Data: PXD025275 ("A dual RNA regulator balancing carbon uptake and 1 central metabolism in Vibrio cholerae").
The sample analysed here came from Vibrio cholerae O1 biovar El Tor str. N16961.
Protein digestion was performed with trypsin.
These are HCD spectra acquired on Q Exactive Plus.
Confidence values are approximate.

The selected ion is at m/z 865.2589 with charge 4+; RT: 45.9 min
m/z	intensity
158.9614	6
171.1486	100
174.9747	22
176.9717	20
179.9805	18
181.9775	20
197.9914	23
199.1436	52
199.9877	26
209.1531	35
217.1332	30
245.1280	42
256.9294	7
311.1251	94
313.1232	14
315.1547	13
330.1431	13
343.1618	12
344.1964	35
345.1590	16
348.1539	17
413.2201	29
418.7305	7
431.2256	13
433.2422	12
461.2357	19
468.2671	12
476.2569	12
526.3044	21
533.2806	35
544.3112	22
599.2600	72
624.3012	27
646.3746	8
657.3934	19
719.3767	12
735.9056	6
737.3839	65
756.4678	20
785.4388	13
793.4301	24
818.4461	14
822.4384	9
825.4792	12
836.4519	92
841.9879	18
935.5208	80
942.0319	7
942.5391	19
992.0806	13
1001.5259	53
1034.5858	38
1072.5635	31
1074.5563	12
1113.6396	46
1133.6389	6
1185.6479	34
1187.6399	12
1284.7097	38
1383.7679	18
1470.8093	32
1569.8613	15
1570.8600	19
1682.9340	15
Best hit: VVPSYLYLVVVPFVSIIVSVVLAHAFIGPFGR - high
Modified residues: none | Monoisotopic mass: 3456.9941 Da | Precursor mass error: +3.6 ppm | Explained intensity: 55% | Bonds covered: 19 of 31 | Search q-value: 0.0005 | Source protein: PTS system, trehalose-specific IIBC component (VC_0910, Q9KTJ2) | Protein positions: 255-286 | Order taken from the database: P3-Y7, P12-V14, S15-I16, H24-A25, P29-R32
Peak assignments: a2+ 171.1486; b8+ 935.5208; PSYLYL internal 737.3839; y9+ 1001.5259; b2+ 199.1436; y21++ 1113.6396; b9+ 1034.5858; y12+ 1284.7097; y5+ 533.2806; VPF internal 344.1964; y11+ 1185.6479; y14+ 1470.8093; y10+ 1072.5635; PSYLY internal 624.3012; y7+ 793.4301; PFVSI internal 544.3112; y15+ iso1 1570.8600; PFVSII internal 657.3934; PSYL internal 461.2357; y16++ 841.9879; y13+ 1383.7679; PSY internal 348.1539; y16+ 1682.9340; y15+ 1569.8613; PFVS internal 431.2256; PSY-H2O internal 330.1431; y15++ 785.4388; y4+ 476.2569; b7+ 822.4384; y6+ 646.3746; y18++ 942.0319; y14++ 735.9056; b10+ 1133.6389